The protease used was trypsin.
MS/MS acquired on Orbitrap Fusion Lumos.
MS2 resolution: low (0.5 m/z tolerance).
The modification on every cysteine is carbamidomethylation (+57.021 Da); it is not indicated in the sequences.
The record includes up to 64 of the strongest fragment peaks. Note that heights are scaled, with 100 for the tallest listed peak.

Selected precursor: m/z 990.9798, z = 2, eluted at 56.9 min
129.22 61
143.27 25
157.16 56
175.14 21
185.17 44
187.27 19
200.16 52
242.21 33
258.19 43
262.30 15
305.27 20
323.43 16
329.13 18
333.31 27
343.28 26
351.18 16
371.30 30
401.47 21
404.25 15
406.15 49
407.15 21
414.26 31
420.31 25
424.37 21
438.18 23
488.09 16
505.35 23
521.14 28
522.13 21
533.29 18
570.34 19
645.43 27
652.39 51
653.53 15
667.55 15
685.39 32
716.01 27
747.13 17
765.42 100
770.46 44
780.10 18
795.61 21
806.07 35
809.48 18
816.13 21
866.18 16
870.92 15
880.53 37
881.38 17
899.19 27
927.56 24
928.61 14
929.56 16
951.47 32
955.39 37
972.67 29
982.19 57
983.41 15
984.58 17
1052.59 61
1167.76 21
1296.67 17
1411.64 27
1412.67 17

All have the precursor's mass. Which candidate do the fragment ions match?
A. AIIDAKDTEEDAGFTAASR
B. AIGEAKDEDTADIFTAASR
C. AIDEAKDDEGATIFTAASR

Which one? B, AIGEAKDEDTADIFTAASR. In terms of matched b and y ions, the counts are 11 for A, 23 for B and 11 for C.

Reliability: near certain
Peak assignments:
765.42: y7
1052.59: y10
982.19: prec-H2O++
157.16: a2 or y1-H2O
652.39: y6
185.17: b2
770.46: y14++
880.53: y8
955.39: y18++
806.07: y15++
242.21: b3
951.47: y9
685.39: b7
414.26: a5
371.30: b4
899.19: y17++
1411.64: y13
333.31: y3
343.28: a4
505.35: y5
424.37: b5-H2O
175.14: y1
570.34: b6
1412.67: y13 isotope
1296.67: y12
881.38: y8 isotope
929.56: b9
653.53: y6 isotope
262.30: y2
404.25: y4